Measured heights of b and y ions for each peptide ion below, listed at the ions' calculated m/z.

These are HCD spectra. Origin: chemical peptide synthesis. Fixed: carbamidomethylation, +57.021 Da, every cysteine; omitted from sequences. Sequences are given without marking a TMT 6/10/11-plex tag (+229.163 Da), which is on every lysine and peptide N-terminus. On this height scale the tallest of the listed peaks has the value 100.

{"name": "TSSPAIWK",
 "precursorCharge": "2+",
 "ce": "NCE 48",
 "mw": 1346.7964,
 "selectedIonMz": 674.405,
 "ions": [[331.218, 98, "b1"], [376.276, 100, "y1"], [418.250, 89, "b2"], [505.282, 93, "b3"], [562.355, 72, "y2"], [602.335, 8, "b4"], [673.372, 65, "b5"], [675.439, 14, "y3"], [746.476, 6, "y4"], [786.456, 11, "b6"], [843.529, 10, "y5"], [1017.593, 1, "y7"]]}

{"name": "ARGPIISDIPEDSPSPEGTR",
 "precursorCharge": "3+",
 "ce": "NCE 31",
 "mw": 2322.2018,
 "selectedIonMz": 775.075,
 "ions": [[175.119, 2, "y1"], [333.188, 4, "y3"], [372.188, 1, "y7^2"], [419.279, 3, "b6^2"], [462.795, 2, "b7^2"], [520.309, 100, "b8^2"], [559.283, 4, "y5"], [576.851, 41, "b9^2"], [586.265, 30, "y11^2"], [625.377, 4, "b10^2"], [642.807, 2, "y12^2"], [646.315, 2, "y6"], [689.898, 6, "b11^2"], [743.368, 15, "y7"], [747.412, 28, "b12^2"], [790.928, 7, "b13^2"], [830.400, 23, "y8"], [837.551, 1, "b6"], [882.970, 3, "b15^2"], [945.427, 12, "y9"], [996.018, 3, "b17^2"], [1039.610, 22, "b8"], [1074.470, 8, "y10"], [1152.694, 18, "b9"], [1171.523, 49, "y11"], [1284.607, 11, "y12"], [1399.634, 1, "y13"], [1486.666, 2, "y14"]]}

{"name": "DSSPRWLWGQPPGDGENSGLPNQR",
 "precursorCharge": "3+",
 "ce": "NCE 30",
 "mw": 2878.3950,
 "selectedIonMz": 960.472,
 "ions": [[175.119, 19, "y1"], [303.178, 6, "y2"], [345.197, 24, "b1"], [386.711, 15, "b5^2"], [417.220, 1, "y3"], [432.229, 6, "b2"], [479.751, 4, "b6^2"], [514.273, 29, "y4"], [519.261, 9, "b3"], [536.293, 6, "b7^2"], [627.357, 3, "y5"], [629.333, 8, "b8^2"], [657.843, 13, "b9^2"], [670.813, 20, "y13^2"], [684.379, 8, "y6"], [719.339, 100, "y14^2"], [721.873, 75, "b10^2"], [770.399, 19, "b11^2"], [771.411, 9, "y7"], [772.415, 6, "b5"], [818.925, 1, "b12^2"], [847.436, 4, "b13^2"], [885.454, 17, "y8"], [904.950, 70, "b14^2"], [933.460, 3, "b15^2"], [958.494, 1, "b6"], [997.982, 10, "b16^2"], [1014.496, 1, "y9"], [1055.003, 4, "b17^2"], [1071.518, 62, "y10"], [1098.519, 6, "b18^2"], [1127.030, 8, "b19^2"], [1181.078, 3, "y21^2"], [1183.572, 9, "b20^2"], [1186.545, 2, "y11"], [1224.594, 3, "y22^2"], [1243.566, 6, "y12"], [1257.658, 3, "b8"], [1268.110, 11, "y23^2"], [1314.679, 5, "b9"], [1340.619, 17, "y13"], [1353.149, 3, "b23^2"], [1437.672, 19, "y14"], [1442.738, 18, "b10"]]}

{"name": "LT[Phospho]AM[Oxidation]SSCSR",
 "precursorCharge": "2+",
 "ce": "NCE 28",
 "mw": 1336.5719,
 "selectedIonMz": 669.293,
 "ions": [[175.119, 17, "y1"], [262.151, 5, "y2"], [343.254, 36, "b1"], [422.182, 6, "y3"], [509.214, 13, "y4"], [524.268, 55, "b2"], [595.305, 11, "b3"], [596.246, 24, "y5"], [742.341, 15, "b4"], [743.281, 14, "y6"], [814.318, 100, "y7"], [995.332, 6, "y8"]]}

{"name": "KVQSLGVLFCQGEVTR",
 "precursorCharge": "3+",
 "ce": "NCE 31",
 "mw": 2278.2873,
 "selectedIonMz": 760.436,
 "ions": [[175.119, 10, "y1"], [276.167, 3, "y2"], [294.218, 3, "b1^2"], [343.752, 11, "b2^2"], [375.235, 9, "y3"], [407.781, 22, "b3^2"], [451.297, 28, "b4^2"], [498.732, 6, "y8^2"], [504.278, 2, "y4"], [507.839, 33, "b5^2"], [536.350, 64, "b6^2"], [561.299, 13, "y5"], [585.884, 100, "b7^2"], [587.428, 2, "b1"], [642.426, 91, "b8^2"], [689.358, 13, "y6"], [715.960, 25, "b9^2"], [795.976, 15, "b10^2"], [849.388, 31, "y7"], [860.005, 10, "b11^2"], [888.516, 6, "b12^2"], [953.037, 18, "b13^2"], [996.457, 43, "y8"], [1002.571, 5, "b14^2"], [1053.095, 8, "b15^2"], [1071.693, 3, "b6"], [1109.541, 40, "y9"], [1170.761, 7, "b7"], [1208.609, 8, "y10"], [1265.631, 23, "y11"], [1378.715, 7, "y12"], [1465.747, 8, "y13"]]}

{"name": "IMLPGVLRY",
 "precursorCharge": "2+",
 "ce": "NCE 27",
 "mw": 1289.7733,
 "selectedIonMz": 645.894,
 "ions": [[182.081, 14, "y1"], [338.182, 6, "y2"], [343.254, 50, "b1"], [474.295, 39, "b2"], [555.357, 85, "b8^2"], [587.379, 81, "b3"], [704.409, 72, "y6"], [741.453, 26, "b5"], [817.493, 27, "y7"], [840.521, 50, "b6"], [948.534, 100, "y8"], [953.606, 14, "b7"]]}

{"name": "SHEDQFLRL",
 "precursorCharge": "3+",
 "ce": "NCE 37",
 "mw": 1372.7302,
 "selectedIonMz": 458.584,
 "ions": [[132.102, 3, "y1"], [227.634, 74, "b2^2"], [288.203, 39, "y2"], [292.156, 40, "b3^2"], [317.202, 58, "b1"], [349.669, 90, "b4^2"], [401.287, 35, "y3"], [413.698, 22, "b5^2"], [454.261, 100, "b2"], [487.232, 2, "b6^2"], [529.275, 2, "y8^2"], [548.355, 33, "y4"], [583.304, 6, "b3"], [676.414, 22, "y5"], [698.331, 14, "b4"], [791.441, 17, "y6"], [826.389, 2, "b5"], [920.484, 5, "y7"]]}

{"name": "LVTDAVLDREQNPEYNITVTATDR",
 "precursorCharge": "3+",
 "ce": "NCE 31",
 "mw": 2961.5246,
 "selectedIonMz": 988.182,
 "ions": [[175.119, 65, "y1"], [290.146, 3, "y2"], [343.254, 37, "b1"], [391.194, 3, "y3"], [442.323, 23, "b2"], [462.231, 4, "y4"], [543.370, 6, "b3"], [563.278, 8, "y5"], [606.861, 6, "b9^2"], [658.397, 56, "b4"], [662.347, 7, "y6"], [671.382, 6, "b10^2"], [690.344, 7, "y12^2"], [729.434, 11, "b5"], [735.412, 7, "b11^2"], [747.365, 1, "y13^2"], [763.394, 15, "y7"], [792.433, 36, "b12^2"], [828.503, 19, "b6"], [840.960, 1, "b13^2"], [876.479, 6, "y8"], [905.481, 29, "b14^2"], [941.587, 8, "b7"], [953.966, 63, "y16^2"], [990.521, 9, "y9"], [1011.480, 4, "y17^2"], [1044.034, 24, "b16^2"], [1056.614, 32, "b8"], [1068.022, 6, "y18^2"], [1100.576, 14, "b17^2"], [1117.556, 4, "y19^2"], [1151.100, 11, "b18^2"], [1153.075, 72, "y20^2"], [1153.585, 100, "y10"], [1200.634, 7, "b19^2"], [1210.588, 8, "y21^2"], [1251.158, 5, "b20^2"], [1261.112, 29, "y22^2"], [1282.627, 2, "y11"], [1310.646, 30, "y23^2"], [1379.680, 23, "y12"], [1394.714, 32, "b23^2"], [1469.816, 2, "b11"], [1493.723, 4, "y13"], [1583.859, 4, "b12"], [1621.782, 2, "y14"], [1750.824, 2, "y15"]]}

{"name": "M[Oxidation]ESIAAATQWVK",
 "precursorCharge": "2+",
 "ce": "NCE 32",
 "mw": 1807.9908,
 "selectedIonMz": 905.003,
 "ions": [[376.276, 100, "y1"], [377.206, 12, "b1"], [475.344, 41, "y2"], [506.248, 12, "b2"], [593.280, 12, "b3"], [661.423, 41, "y3"], [706.364, 18, "b4"], [777.401, 18, "b5"], [789.482, 24, "y4"], [848.439, 18, "b6"], [890.530, 35, "y5"], [919.476, 12, "b7"], [961.567, 35, "y6"], [1020.523, 6, "b8"], [1032.604, 29, "y7"], [1103.641, 47, "y8"], [1148.582, 12, "b9"], [1216.725, 18, "y9"], [1303.757, 24, "y10"], [1334.661, 6, "b10"], [1432.800, 18, "y11"], [1433.730, 18, "b11"]]}

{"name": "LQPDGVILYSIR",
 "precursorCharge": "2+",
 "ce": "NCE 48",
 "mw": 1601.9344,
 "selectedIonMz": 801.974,
 "ions": [[175.119, 70, "y1"], [288.203, 12, "y2"], [343.254, 100, "b1"], [375.235, 12, "y3"], [471.313, 64, "b2"], [538.298, 11, "y4"], [568.366, 1, "b3"], [651.382, 8, "y5"], [683.393, 20, "b4"], [740.414, 46, "b5"], [764.466, 5, "y6"], [839.482, 35, "b6"], [863.535, 2, "y7"], [920.556, 38, "y8"], [952.567, 9, "b7"], [1035.583, 3, "y9"], [1065.651, 2, "b8"], [1132.636, 7, "y10"]]}

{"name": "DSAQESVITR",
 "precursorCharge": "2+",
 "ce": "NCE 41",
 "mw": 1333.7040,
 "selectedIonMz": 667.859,
 "ions": [[175.119, 93, "y1"], [276.167, 17, "y2"], [345.197, 50, "b1"], [389.251, 13, "y3"], [432.229, 27, "b2"], [488.319, 9, "y4"], [503.266, 52, "b3"], [575.351, 49, "y5"], [631.325, 57, "b4"], [704.394, 12, "y6"], [760.367, 62, "b5"], [832.452, 12, "y7"], [847.399, 100, "b6"], [903.489, 15, "y8"], [946.468, 44, "b7"], [990.521, 83, "y9"], [1059.552, 10, "b8"]]}

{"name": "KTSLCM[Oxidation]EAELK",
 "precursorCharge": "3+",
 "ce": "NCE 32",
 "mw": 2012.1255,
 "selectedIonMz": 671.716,
 "ions": [[294.218, 11, "b1^2"], [344.742, 8, "b2^2"], [376.276, 80, "y1"], [388.258, 37, "b3^2"], [444.800, 33, "b4^2"], [489.360, 79, "y2"], [524.815, 100, "b5^2"], [563.278, 8, "y7^2"], [587.428, 6, "b1"], [598.333, 42, "b6^2"], [618.402, 73, "y3"], [662.854, 95, "b7^2"], [688.476, 6, "b2"], [689.440, 73, "y4"], [698.372, 40, "b8^2"], [762.894, 38, "b9^2"], [775.508, 8, "b3"], [818.482, 41, "y5"], [819.436, 21, "b10^2"], [888.592, 11, "b4"], [965.518, 8, "y6"], [1048.623, 7, "b5"], [1125.548, 6, "y7"], [1195.658, 5, "b6"]]}